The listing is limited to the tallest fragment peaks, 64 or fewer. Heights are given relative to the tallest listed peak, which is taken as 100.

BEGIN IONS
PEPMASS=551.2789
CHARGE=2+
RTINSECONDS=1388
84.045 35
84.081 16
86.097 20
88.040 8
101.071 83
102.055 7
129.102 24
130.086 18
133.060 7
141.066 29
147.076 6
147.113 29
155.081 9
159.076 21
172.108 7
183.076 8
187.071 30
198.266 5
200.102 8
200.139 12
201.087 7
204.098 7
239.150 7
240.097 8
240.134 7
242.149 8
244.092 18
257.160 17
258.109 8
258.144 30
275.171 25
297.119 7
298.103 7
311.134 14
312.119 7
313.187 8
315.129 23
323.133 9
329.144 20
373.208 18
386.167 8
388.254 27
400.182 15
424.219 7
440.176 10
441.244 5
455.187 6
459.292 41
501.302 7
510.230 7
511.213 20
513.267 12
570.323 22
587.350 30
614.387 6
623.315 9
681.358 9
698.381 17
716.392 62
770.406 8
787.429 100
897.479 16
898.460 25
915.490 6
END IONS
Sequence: ADQAEQALQK
How sure: 99%
Not ruled out: -
Theoretical neutral mass: 1100.5462 Da
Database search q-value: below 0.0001
Order not shown by the fragments: A1-D2
Peak labels:
* 147.113 = y1
* 275.171 = y2
* 388.254 = y3
* 459.292 = y4
* 587.350 = y5
* 716.392 = y6
* 787.429 = y7
* 915.490 = y8
* 187.071 = b2
* 315.129 = b3
* 386.167 = b4
* 129.102 = y1-H2O
* 130.086 = y1-NH3
* 257.160 = y2-H2O
* 258.144 = y2-NH3
* 570.323 = y5-NH3
* 698.381 = y6-H2O
* 770.406 = y7-NH3
* 897.479 = y8-H2O
* 898.460 = y8-NH3
* 297.119 = b3-H2O
* 298.103 = b3-NH3
* 159.076 = a2
* 172.108 = int QA-CO
* 183.076 = int AE-H2O
* 200.102 = int QA
* 201.087 = int AE
* 240.097 = int EQ-H2O
* 242.149 = int LQ
* 244.092 = int DQ
* 258.109 = int EQ
* 311.134 = int QAE-H2O
* 313.187 = int QAL
* 329.144 = int QAE
* 400.182 = int AEQA
* 441.244 = int QALQ
* 84.045 = immonium E-H2O
* 84.081 = immonium K-NH3
* 86.097 = immonium L/I
* 88.040 = immonium D
* 101.071 = immonium Q
* 102.055 = immonium E

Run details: The origin of the sample is Schistosoma mansoni. Conditions of this sample: material: esophageal fragment of adult worm; time: adult, 45 days after mouse infection. Digestion: trypsin. The instrument used was Q Exactive HF.